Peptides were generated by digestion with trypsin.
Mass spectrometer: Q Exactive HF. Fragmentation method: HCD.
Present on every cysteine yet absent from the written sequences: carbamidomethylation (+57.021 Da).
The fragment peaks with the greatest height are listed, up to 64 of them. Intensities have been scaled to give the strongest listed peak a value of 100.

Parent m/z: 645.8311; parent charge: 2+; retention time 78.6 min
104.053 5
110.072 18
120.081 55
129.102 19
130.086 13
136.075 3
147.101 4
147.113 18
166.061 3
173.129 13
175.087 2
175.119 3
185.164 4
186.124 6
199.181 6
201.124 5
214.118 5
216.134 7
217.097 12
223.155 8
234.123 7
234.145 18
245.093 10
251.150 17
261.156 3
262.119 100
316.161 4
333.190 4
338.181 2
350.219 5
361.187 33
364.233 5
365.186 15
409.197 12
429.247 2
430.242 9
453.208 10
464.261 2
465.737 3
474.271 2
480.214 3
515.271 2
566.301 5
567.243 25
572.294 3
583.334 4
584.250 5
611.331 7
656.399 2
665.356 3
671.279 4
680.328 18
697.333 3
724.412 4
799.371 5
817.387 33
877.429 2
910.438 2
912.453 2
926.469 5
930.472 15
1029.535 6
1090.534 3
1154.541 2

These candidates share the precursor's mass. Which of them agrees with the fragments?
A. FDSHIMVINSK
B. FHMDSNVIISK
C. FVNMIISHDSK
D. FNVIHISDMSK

FNVIHISDMSK, labeled D. Count of matched b and y ions: 3 for A, 3 for B, 6 for C and 19 for D.

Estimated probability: 99%
Peak assignments:
  104.05 imm(M)
  110.07 imm(H)
  120.08 imm(F)
  129.10 y1-18
  130.09 y1-17
  147.11 y1
  173.13 internal-IS-28
  186.12 internal-NV-28
  201.12 internal-IS
  214.12 internal-NV
  216.13 y2-18
  223.16 internal-IH-28
  234.12 a2
  234.15 y2
  245.09 b2-17
  251.15 internal-IH
  262.12 b2
  333.19 a3
  338.18 internal-HIS
  350.22 internal-VIH
  361.19 b3
  364.23 internal-IHI
  365.19 y3
  409.20 y7^2+
  453.21 internal-HISD
  464.26 internal-NVIH
  465.74 y8^2+
  474.27 b4
  480.21 y4
  515.27 y9^2+
  567.24 y5
  572.29 y10^2+
  583.33 a5
  611.33 b5
  680.33 y6
  724.41 b6
  799.37 y7-18
  817.39 y7
  912.45 y8-18
  926.47 b8
  930.47 y8
  1029.54 y9